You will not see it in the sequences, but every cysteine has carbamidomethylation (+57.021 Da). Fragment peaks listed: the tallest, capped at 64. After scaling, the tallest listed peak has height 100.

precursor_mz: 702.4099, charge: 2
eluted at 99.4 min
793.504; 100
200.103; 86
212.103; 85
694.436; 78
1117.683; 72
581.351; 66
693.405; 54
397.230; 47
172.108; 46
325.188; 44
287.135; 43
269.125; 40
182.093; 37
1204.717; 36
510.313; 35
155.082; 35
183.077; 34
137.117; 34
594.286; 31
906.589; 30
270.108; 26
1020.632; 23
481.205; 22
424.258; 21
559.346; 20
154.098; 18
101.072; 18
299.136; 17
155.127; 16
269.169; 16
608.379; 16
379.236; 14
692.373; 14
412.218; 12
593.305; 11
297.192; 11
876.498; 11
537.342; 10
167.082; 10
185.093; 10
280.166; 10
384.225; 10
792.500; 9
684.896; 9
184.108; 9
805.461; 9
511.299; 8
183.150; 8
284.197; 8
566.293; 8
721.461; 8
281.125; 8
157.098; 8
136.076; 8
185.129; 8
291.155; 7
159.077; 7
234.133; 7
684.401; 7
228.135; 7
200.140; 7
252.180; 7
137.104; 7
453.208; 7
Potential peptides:
1) QASPNIVIALAGNK[Label:13C(6)15N(2)] (confidence 0.99)
Elemental formula: C55[13C]6H106N16[15N]2O19
Theoretical neutral mass: 1402.8024 Da
Precursor mass error: +2.1 ppm
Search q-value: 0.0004
Protein: Ras-related protein Rab-5C (RAB5C, P51148)
Order not fixed by the main ion series: Q1-A2, A11-G12
Interpreted peaks: 793.504 [y8], 200.103 [b2], 212.103 [internal PN], 694.436 [y7], 1117.683 [y11], 581.351 [y6], 693.405 [p-18(2+)], 397.230 [y4], 172.108 [a2], 325.188 [internal PNI], 287.135 [b3], 269.125 [b3-18], 182.093 [b2-18], 1204.717 [y12], 510.313 [y5], 183.077 [b2-17], 137.117 [y1-18], 594.286 [b6-17], 906.589 [y9], 270.108 [b3-17], 1020.632 [y10], 481.205 [b5-17], 424.258 [internal PNIV], 559.346 [y11(2+)], 101.072 [a1], 299.136 [internal SPN], 155.127 [y1], 269.169 [y2], 608.379 [internal PNIVIA], 692.373 [b7-18], 412.218 [internal SPNI], 593.305 [b6-18], 876.498 [b9-18], 537.342 [internal PNIVI], 167.082 [internal SP-18], 185.093 [internal SP], 184.108 [internal PN-28], 805.461 [b8-18], 284.197 [internal VIA], 281.125 [internal SPN-18], 157.098 [internal SP-28], 185.129 [internal IA], 159.077 [internal AS], 228.135 [internal NI], 200.140 [internal NI-28]

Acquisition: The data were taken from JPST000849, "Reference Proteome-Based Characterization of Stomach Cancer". Source organism: Homo sapiens. Recorded for this sample: strain: SNU-5; material: cells; health: stomach cancer; fraction: fraction 7. Proteins were digested with trypsin. The measurements used Q Exactive as the mass spectrometer and HCD for fragmentation.